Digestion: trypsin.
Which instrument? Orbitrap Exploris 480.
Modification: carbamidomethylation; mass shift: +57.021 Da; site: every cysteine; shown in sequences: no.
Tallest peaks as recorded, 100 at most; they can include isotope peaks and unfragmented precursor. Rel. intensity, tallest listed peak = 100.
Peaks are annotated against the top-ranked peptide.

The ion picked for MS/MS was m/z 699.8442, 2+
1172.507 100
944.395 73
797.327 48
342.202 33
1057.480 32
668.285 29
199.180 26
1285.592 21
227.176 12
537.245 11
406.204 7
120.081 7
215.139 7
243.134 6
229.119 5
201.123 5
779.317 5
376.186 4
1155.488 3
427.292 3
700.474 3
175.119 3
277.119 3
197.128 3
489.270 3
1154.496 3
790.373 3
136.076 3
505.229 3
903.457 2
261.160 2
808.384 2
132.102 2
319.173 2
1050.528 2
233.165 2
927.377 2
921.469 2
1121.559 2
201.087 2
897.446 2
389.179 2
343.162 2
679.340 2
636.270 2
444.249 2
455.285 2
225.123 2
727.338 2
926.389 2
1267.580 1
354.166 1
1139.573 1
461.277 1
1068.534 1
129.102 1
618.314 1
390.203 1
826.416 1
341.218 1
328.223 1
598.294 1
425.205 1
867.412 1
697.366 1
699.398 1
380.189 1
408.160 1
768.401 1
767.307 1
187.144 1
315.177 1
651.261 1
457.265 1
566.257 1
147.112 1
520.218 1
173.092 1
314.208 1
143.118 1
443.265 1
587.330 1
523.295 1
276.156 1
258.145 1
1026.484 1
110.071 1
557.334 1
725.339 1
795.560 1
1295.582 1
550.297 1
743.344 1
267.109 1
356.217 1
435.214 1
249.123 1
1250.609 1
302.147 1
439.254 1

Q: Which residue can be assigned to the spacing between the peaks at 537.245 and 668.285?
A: A gap of 131.040 fits methionine (M), residue mass 131.040.

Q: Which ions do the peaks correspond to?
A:
175.119  y1
319.173  y3
406.204  y4
537.245  y5
668.285  y6
797.327  y7
944.395  y8
1057.480  y9
1172.507  y10
1285.592  y11
227.176  b2
342.202  b3
455.285  b4
302.147  y3-NH3
389.179  y4-NH3
520.218  y5-NH3
651.261  y6-NH3
779.317  y7-H2O
926.389  y8-H2O
927.377  y8-NH3
1154.496  y10-H2O
1155.488  y10-NH3
1267.580  y11-H2O
199.180  a2
314.208  a3
427.292  a4
201.123  internal LD-CO
229.119  internal LD
233.165  internal LF-CO
249.123  internal FE-CO
261.160  internal LF
277.119  internal FE
376.186  internal DLF
390.203  internal LFE
408.160  internal FEM
489.270  internal LDLF
505.229  internal DLFE
120.081  F immonium

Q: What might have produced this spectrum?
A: ILDLFEMMSGSR
Estimated confidence: high, 99%
Alternative assignments: none

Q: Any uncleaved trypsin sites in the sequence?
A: Count: 0.

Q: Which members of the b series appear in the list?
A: b2, b3 and b4.